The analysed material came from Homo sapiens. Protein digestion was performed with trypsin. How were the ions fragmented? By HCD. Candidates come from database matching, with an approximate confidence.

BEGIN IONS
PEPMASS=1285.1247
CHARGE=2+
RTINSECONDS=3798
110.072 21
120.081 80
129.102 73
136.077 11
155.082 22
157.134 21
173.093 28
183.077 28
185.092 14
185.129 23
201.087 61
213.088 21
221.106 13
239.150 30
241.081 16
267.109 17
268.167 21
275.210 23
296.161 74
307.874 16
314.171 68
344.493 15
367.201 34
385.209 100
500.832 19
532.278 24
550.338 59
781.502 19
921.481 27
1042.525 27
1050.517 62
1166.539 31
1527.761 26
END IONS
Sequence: EAIAIFMEHSFKDENQEFQKK
How sure: 0.90
Formula: C115H173N29O36S
Calculated monoisotopic mass: 2568.2319 Da
Share of listed intensity explained: 74%
Bonds covered: 8 of 20
Protein match: Guanylate-binding protein 6 (GBP6, Q6ZN66)
Position in protein: 362-382
Taxon: Homo sapiens
Precursor neutral mass: 2568.235 Da
Order not shown by the fragments: E1-A2, I5-H9, S10-D13, N15-E17, F18-Q19
Annotation:
385.209 → b4
120.081 → imm F
296.161 → b3-H2O
129.102 → y1-H2O
314.171 → b3
1050.517 → y8
201.087 → b2
550.338 → y4
367.201 → b4-H2O
183.077 → b2-H2O
173.093 → a2
921.481 → y7
1527.761 → y12
275.210 → y2
185.129 → int AI
157.134 → int AI-CO
110.072 → imm H
267.109 → int EH